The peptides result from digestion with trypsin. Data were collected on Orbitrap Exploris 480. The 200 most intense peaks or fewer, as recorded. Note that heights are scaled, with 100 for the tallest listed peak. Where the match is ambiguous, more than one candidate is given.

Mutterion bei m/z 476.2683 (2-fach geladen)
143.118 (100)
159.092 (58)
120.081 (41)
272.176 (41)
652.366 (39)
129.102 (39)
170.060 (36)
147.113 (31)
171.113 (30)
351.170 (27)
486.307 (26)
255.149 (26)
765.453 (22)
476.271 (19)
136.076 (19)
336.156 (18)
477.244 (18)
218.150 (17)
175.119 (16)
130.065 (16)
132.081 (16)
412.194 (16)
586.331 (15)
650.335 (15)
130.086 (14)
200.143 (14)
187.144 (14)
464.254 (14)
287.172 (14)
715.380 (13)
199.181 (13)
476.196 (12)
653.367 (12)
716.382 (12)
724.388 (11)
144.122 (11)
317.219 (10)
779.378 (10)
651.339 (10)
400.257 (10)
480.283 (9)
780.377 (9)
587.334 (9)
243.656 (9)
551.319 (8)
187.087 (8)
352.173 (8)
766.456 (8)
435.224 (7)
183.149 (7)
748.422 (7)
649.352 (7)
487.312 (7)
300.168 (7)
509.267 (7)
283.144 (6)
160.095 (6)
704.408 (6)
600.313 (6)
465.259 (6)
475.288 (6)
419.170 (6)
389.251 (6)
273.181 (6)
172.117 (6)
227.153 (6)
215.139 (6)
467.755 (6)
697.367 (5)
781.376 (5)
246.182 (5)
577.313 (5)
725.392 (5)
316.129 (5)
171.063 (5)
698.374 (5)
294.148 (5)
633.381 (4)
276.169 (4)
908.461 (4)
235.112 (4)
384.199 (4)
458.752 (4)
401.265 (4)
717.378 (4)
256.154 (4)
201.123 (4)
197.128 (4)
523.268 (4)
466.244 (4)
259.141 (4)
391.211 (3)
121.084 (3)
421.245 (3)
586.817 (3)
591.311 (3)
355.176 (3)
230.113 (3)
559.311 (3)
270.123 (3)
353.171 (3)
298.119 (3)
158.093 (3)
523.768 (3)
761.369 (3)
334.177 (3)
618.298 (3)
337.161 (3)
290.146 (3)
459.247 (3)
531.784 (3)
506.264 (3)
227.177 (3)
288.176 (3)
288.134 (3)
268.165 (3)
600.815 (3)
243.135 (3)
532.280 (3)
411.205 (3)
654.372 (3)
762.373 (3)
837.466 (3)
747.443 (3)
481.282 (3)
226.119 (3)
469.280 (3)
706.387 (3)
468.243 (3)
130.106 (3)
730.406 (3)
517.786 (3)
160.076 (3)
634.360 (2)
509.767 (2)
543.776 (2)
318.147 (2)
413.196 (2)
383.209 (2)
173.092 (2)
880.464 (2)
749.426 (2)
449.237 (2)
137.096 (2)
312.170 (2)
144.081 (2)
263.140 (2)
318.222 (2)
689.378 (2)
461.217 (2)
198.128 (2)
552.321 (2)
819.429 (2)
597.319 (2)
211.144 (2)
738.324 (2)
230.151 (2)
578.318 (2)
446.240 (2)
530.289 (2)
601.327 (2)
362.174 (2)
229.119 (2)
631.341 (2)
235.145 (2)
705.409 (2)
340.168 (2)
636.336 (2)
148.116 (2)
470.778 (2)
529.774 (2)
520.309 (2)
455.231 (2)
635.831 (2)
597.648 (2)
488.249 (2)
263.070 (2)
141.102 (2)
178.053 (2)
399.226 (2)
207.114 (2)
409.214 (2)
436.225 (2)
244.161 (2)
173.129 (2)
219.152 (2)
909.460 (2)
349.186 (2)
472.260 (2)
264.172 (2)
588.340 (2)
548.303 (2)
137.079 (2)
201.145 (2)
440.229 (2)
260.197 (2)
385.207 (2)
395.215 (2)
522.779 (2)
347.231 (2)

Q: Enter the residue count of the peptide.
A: 8 residues.

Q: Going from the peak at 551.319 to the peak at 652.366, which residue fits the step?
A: gap=101.047; residue=threonine (T); residue mass=101.048

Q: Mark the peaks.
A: immonium W = 159.092; a_2 = 272.176; y_6 = 652.366; y_1-18 = 129.102; y_1 = 147.113; y_7 = 765.453; prec^2 = 476.271; immonium Y = 136.076; internal-TAY = 336.156; y_2 = 218.150; y_1-17 = 130.086; y_6 iso1 = 653.367; y_3 = 317.219; y_4 = 480.283; y_5 = 551.319; y_7 iso1 = 766.456; internal-TAYV = 435.224; y_7-17 = 748.422; b_2 = 300.168; immonium W iso1 = 160.095; a_2 iso1 = 273.181; prec-17^2 = 467.755; y_2-17 = 201.123; internal-AYV = 334.177; internal-TAY iso1 = 337.161; y_6 iso2 = 654.372; y_7-18 = 747.443; y_4 iso1 = 481.282; y_1-18 iso1 = 130.106; y_6-18 = 634.360; internal-TAY-18 = 318.147; b_3-18 = 383.209; y_7-17 iso1 = 749.426; internal-LTAY = 449.237; y_3 iso1 = 318.222; y_5 iso1 = 552.321; y_1 iso1 = 148.116; internal-TAYV iso1 = 436.225; y_2 iso1 = 219.152; b_4 = 472.260; immonium Y iso1 = 137.079

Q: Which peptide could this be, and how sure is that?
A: WLTAYVAK, confident, 99%